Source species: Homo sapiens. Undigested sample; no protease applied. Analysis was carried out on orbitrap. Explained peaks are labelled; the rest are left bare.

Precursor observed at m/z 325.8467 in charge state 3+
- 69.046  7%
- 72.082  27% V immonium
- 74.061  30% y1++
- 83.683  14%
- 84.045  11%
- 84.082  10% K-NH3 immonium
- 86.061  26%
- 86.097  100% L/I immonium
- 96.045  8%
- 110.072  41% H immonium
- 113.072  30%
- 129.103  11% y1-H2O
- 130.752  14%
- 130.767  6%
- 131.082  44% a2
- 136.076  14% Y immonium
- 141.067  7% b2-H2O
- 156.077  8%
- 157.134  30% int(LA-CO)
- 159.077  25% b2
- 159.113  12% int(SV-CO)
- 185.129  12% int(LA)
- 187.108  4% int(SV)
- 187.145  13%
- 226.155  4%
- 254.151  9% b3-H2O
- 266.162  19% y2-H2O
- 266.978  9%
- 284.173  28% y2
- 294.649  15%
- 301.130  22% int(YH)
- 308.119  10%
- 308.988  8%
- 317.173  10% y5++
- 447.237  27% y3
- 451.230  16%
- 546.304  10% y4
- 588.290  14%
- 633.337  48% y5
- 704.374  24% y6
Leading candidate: GTLASVYHK [near certain, 99%]
PTMs: none
Monoisotopic mass: 974.5185 Da
Bond coverage: 7 of 8
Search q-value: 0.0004
Protein: AP-1 complex subunit beta-1 (AP1B1, Q10567)
Residues: 568-576
Organism: Homo sapiens